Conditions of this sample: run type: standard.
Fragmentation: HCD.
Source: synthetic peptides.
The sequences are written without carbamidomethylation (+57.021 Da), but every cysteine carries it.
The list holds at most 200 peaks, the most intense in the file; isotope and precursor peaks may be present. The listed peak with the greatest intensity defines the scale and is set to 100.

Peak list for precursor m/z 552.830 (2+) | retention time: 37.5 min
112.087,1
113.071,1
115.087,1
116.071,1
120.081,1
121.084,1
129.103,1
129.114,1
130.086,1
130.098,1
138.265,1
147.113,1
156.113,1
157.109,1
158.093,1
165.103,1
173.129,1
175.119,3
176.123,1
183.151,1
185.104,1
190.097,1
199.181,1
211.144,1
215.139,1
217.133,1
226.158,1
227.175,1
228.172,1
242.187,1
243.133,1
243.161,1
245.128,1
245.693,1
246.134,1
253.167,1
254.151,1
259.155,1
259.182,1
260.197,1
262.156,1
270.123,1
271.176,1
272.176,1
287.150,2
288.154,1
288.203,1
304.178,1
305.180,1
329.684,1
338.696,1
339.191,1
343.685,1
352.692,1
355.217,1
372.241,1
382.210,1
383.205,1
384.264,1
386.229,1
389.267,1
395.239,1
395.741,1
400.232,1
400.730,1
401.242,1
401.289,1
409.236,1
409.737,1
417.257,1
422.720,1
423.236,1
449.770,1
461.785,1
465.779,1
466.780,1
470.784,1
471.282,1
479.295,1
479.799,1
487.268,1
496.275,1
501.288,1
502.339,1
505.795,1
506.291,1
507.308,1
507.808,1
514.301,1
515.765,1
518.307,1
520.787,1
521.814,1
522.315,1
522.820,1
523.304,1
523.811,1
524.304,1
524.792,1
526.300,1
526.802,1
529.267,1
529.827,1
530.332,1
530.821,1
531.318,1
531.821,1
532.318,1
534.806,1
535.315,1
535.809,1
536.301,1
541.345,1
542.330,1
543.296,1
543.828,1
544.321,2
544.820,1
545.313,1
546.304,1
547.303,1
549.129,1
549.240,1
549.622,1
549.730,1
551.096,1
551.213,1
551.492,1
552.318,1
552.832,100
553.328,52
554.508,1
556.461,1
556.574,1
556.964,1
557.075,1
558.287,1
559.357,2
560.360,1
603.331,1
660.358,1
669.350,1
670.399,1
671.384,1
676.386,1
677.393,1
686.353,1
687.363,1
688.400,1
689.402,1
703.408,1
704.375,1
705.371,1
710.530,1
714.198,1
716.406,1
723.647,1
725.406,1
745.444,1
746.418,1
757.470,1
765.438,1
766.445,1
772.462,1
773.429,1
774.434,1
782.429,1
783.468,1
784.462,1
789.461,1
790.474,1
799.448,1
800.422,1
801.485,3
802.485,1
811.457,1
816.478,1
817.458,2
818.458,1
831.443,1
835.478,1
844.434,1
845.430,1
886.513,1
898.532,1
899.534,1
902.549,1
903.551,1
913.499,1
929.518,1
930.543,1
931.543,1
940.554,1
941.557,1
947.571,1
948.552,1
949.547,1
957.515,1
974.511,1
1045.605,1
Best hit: FRLEGTLLR
Confidence in the match: 0.99
Modifications: none
Neutral mass: 1103.645 Da
Peaks accounted for:
* 552.832 = precursor^2
* 553.328 = precursor^2 M+1
* 175.119 = y1
* 801.485 = y7
* 287.150 = b2-17
* 544.321 = precursor-17^2
* 559.357 = y5
* 817.458 = b7
* 930.543 = b8
* 543.828 = precursor-18^2
* 120.081 = imm(F)
* 688.400 = y6
* 546.304 = b4
* 544.820 = precursor-17^2 M+1
* 802.485 = y7 M+1
* 902.549 = a8
* 304.178 = b2
* 271.176 = y2-17
* 470.784 = y8-17^2
* 818.458 = b7 M+1
* 704.375 = b6
* 931.543 = b8 M+1
* 158.093 = y1-17
* 789.461 = a7
* 400.232 = b3-17
* 560.360 = y5 M+1
* 479.295 = y8^2
* 903.551 = a8 M+1
* 940.554 = y8-17
* 471.282 = y8-17^2 M+1
* 689.402 = y6 M+1
* 288.154 = b2-17 M+1
* 112.087 = imm(R-17)
* 547.303 = b4 M+1
* 288.203 = y2
* 518.307 = a4
* 401.289 = y3
* 941.557 = y8-17 M+1
* 502.339 = y4
* 384.264 = y3-17
* 176.123 = y1 M+1
* 479.799 = y8^2 M+1
* 800.422 = b7-17
* 603.331 = b5
* 417.257 = b3
* 305.180 = b2 M+1
* 799.448 = b7-18
* 157.109 = y1-18
* 783.468 = y7-18
* 409.236 = b7^2
* 343.685 = b6-18^2
* 389.267 = a3
* 352.692 = b6^2
* 542.330 = y5-17
* 243.133 = LE internal
* 121.084 = imm(F) M+1
* 215.139 = TL internal
* 227.175 = LL internal
* 243.161 = y4-17^2
* 199.181 = LL-28 internal
* 541.345 = y5-18
* 129.114 = imm(R)
* 409.737 = b7^2 M+1
* 401.242 = y7^2
* 465.779 = b8^2